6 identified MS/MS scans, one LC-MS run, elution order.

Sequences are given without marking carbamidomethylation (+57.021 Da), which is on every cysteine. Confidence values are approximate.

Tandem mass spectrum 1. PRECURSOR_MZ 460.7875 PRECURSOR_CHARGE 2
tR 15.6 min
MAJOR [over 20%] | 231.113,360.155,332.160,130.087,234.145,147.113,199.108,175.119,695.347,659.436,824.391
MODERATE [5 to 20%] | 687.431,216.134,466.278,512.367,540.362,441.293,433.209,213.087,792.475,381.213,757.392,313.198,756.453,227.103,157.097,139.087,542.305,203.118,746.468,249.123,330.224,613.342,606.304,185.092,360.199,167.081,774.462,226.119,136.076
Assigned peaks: y1 +K (147.113), y2 +S (234.145), y3 +F (381.213), b2 +VG (157.097), b3 +R (313.198), b4 +K (441.293), b5 +V (540.362), b6 +F (687.431), b7 +S (774.462), y1-NH3 (130.087), y2-H2O (216.134), y6-H2O (746.468), b2-H2O (139.087), b7-H2O (756.453), a5 (512.367), a6 (659.436)
ID: VGRKVFSK
How sure: 99%
Other contenders: n/a

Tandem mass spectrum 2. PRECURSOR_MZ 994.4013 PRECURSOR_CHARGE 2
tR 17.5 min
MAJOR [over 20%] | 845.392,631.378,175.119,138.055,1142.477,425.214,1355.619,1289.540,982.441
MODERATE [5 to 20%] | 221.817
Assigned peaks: y1 +R (175.119), y3 +SY (425.214), y7 (845.392), y8 +H (982.441), y9 +C (1142.477), y10 +F (1289.540)
ID: TDGCQHFCHPGHESYR
How sure: 90%
Other contenders: n/a

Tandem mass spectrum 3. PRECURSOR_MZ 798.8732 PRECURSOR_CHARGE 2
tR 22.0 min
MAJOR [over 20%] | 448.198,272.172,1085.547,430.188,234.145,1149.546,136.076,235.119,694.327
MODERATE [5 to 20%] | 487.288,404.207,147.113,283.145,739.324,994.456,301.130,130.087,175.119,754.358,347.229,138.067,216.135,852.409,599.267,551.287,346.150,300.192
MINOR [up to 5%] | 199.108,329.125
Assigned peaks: y1 +K (147.113), y2 +S (234.145), y3 +L (347.229), y5 +GM(+15.99) (551.287), y10 (1149.546), b3 +FYH (448.198), y1-NH3 (130.087), y2-H2O (216.135), y5-CH4SO (487.288), y10-CH4SO (1085.547), b3-H2O (430.188), a2 (283.145), int HP (235.119), int YH (301.130), int PEKED (599.267), imm. Y (136.076)
ID: FYHPEKEDGM(+15.99)LSK
How sure: 90%
Other contenders: n/a

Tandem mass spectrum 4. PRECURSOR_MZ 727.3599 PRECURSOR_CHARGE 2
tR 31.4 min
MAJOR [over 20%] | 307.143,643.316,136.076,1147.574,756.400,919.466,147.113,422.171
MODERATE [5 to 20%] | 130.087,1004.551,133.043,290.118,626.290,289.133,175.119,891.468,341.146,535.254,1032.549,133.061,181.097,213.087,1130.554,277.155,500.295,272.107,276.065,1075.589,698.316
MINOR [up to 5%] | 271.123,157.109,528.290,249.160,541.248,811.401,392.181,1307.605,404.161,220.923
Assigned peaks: y1 +K (147.113), y2 +C (307.143), y3 +D (422.171), y4 +L (535.254), y5 +Y (698.316), y6 +L (811.401), b6 (528.290), b7 +D (643.316), b8 +L (756.400), b9 +Y (919.466), b10 +L (1032.549), b11 +D (1147.574), b12 +C (1307.605), y1-NH3 (130.087), y2-H2O (289.133), y2-NH3 (290.118), y3-H2O (404.161), b7-NH3 (626.290), b11-NH3 (1130.554), a6 (500.295), a9 (891.468), a10 (1004.551), int LY-CO (249.160), int DC (276.065), int LY (277.155), int DLY (392.181), imm. C(cam) (133.043), imm. Y (136.076)
ID: RGAGSVDLYLDCK
How sure: 99%
Other contenders: n/a

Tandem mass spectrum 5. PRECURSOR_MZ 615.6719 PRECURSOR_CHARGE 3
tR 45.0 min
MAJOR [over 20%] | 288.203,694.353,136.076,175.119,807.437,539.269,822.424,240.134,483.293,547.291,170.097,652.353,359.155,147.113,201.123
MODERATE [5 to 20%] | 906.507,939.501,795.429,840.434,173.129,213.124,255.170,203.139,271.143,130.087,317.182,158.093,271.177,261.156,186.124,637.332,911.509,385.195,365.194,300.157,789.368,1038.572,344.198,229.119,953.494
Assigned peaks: y1 +R (175.119), y2 +L (288.203), y5 +AYD (637.332), y6 +G (694.353), y7 +L (807.437), y8 +V (906.507), b3 +NRN (385.195), b5 +PG (539.269), b6 +I (652.353), b8 +ST (840.434), b9 +V (939.501), b10 +V (1038.572), y1-NH3 (158.093), y2-NH3 (271.177), b8-H2O (822.424), a9 (911.509), int IS-CO (173.129), int IS (201.123), int DL (229.119), imm. Y (136.076)
ID: NRNPGISTVVLGAYDLR
How sure: 99%
Other contenders: n/a

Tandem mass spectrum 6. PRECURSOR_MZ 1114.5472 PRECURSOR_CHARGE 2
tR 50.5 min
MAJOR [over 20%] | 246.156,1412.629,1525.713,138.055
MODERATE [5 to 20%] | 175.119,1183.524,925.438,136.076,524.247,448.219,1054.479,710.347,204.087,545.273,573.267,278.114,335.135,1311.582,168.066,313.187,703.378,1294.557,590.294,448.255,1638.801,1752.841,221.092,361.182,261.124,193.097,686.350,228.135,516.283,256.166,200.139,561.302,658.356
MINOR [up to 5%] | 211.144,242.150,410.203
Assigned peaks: y1 +R (175.119), y2 +A (246.156), y3 +D (361.182), y4 +Y (524.247), y6 +SV (710.347), y8 +SQ (925.438), y9 +E (1054.479), y10 +E (1183.524), y11 +Q (1311.582), y12 +T (1412.629), y13 +L (1525.713), y14 +I (1638.801), y15 +N (1752.841), b3 +AAL (256.166), b4 +G (313.187), b6 +YN (590.294), b7 +I (703.378), y11-NH3 (1294.557), b6-NH3 (573.267), b7-NH3 (686.350), int GY-CO (193.097), int NI-CO (200.139), int GY (221.092), int NI (228.135), int ALG (242.150), int YN (278.114), int GYN (335.135), int LGYN (448.219), imm. Y (136.076)
ID: AALGYNILTQEESQSVYDAR
How sure: 99%
Other contenders: n/a

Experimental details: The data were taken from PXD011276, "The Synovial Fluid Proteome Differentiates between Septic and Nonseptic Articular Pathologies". Biological source: Equus caballus. Experimental condition: material: synovial fluid; health: healthy; collection: post mortem, abattoir; extract: ProteoMiner low-abundance protein enrichment, on-bead tryptic digest. The digesting enzyme was trypsin. Note that the instrument was Q Exactive.